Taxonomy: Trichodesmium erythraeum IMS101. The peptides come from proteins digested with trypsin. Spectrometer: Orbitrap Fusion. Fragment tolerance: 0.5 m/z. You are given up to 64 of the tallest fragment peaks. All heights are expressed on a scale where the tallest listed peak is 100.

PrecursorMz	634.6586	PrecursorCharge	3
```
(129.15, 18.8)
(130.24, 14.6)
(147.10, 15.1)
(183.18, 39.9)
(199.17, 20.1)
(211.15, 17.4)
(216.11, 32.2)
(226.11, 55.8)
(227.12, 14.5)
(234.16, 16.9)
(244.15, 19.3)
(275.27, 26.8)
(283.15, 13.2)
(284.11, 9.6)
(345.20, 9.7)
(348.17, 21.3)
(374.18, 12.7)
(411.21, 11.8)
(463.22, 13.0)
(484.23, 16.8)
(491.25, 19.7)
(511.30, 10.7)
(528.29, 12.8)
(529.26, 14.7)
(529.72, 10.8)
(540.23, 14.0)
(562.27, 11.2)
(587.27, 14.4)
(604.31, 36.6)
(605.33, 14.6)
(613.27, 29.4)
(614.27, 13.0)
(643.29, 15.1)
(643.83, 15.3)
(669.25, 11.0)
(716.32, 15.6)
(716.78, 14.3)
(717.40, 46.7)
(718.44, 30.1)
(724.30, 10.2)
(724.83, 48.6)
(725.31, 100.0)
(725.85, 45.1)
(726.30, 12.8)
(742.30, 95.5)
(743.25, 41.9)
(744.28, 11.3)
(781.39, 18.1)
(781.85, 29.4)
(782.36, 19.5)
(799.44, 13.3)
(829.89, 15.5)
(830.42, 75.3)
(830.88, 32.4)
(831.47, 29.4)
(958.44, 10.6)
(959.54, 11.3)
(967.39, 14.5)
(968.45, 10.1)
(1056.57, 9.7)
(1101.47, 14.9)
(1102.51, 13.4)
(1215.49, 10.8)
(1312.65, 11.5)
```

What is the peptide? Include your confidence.
NEPIYIDRPEIVDNSK
Posterior probability: 99%

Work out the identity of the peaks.
129.15: y1-H2O; 147.10: y1; 216.11: a2; 226.11: b2-H2O; 234.16: y2; 244.15: b2; 348.17: y3; 463.22: y4; 529.26: y9^2; 562.27: y5; 587.27: y10^2; 643.83: y11^2; 725.31: y12^2; 781.85: y13^2; 830.42: y14^2